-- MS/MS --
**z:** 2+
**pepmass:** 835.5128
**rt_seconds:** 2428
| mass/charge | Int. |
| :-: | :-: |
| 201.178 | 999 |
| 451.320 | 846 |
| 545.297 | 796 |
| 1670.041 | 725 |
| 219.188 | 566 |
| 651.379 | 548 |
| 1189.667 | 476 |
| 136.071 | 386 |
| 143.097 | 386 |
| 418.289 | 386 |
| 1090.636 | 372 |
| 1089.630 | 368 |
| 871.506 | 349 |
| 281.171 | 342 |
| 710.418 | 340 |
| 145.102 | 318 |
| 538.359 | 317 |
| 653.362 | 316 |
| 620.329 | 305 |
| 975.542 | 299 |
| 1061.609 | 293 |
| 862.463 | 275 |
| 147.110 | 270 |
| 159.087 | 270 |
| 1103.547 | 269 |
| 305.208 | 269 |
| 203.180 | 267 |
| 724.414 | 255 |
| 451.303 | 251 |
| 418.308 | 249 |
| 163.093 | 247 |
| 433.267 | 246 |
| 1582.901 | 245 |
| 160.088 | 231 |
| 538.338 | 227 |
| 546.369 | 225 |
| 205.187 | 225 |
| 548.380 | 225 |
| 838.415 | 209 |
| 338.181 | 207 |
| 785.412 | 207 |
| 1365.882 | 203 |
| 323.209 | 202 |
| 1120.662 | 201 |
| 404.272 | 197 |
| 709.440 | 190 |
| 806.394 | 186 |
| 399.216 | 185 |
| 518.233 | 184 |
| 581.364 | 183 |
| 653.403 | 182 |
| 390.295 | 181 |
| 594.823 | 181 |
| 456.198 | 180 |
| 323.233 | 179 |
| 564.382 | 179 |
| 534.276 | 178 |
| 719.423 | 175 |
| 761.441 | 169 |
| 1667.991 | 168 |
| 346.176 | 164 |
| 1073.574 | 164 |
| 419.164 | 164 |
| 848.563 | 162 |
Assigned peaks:
y1 451.320
p 1670.041
b1 418.289
b8 1120.662
b2 581.364
a1 390.295
y5 848.563
Candidate: (+304.21)-IYAGILNAVK(+304.21)
How sure: more likely than not
Could also be: none

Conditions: In terms of species, the sample is from Arachis hypogaea. Experimental condition: run type: fraction series; material: shell; extract: high-pH reversed-phase peptide fraction; itraq channels: mixed treatment conditions. The peptides result from digestion with trypsin. The instrument was TripleTOF 5600.